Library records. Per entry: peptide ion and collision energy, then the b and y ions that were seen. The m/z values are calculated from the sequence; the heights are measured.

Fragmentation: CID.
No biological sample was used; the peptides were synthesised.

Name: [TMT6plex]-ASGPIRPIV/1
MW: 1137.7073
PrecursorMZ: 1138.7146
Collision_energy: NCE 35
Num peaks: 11
388.239 94 b(2)
445.261 156 b(3)
484.324 42 y(4)
542.314 62 b(4)
655.398 416 b(5)
694.461 94 y(6)
751.482 239 y(7)
811.499 999 b(6)
838.515 104 y(8)
908.552 31 b(7)
1021.636 552 b(8)

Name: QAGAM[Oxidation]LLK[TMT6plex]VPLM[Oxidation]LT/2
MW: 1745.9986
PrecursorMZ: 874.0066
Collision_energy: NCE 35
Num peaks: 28
328.162 20 b(4)
380.185 40 y(3)
475.197 40 b(5)
493.269 30 y(4)
523.828 60 y(7)^2+
529.815 50 b(8)^2+
579.349 40 b(9)^2+
580.370 70 y(8)^2+
588.281 50 b(6)
590.322 959 y(5)
636.912 50 y(9)^2+
684.418 170 b(11)^2+
689.390 380 y(6)
701.365 410 b(7)
710.429 40 y(10)^2+
745.948 110 y(11)^2+
757.935 340 b(12)^2+
774.459 150 y(12)^2+
809.977 200 y(13)^2+
814.477 719 b(13)^2+
1046.648 340 y(7)
1058.623 220 b(8)
1157.691 999 b(9)
1159.732 140 y(8)
1254.744 20 b(10)
1272.816 80 y(9)
1367.828 40 b(11)
1419.852 20 y(10)

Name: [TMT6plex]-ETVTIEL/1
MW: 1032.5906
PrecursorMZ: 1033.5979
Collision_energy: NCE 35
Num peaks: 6
359.213 80 b(1)
460.260 130 b(2)
559.329 280 b(3)
660.377 559 b(4)
773.461 679 b(5)
902.503 999 b(6)

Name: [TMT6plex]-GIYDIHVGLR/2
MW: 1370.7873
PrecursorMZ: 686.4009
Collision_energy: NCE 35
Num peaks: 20
287.192 90 b(1)
288.203 20 y(2)
345.224 50 y(3)
400.276 130 b(2)
444.293 50 y(4)
464.758 170 b(6)^2+
514.292 90 b(7)^2+
542.803 280 b(8)^2+
563.339 80 b(3)
581.352 120 y(5)
599.345 110 b(9)^2+
694.436 999 y(6)
791.450 280 b(5)
809.463 100 y(7)
928.509 150 b(6)
972.526 170 y(8)
1027.577 70 b(7)
1084.599 50 b(8)
1085.610 100 y(9)
1197.683 110 b(9)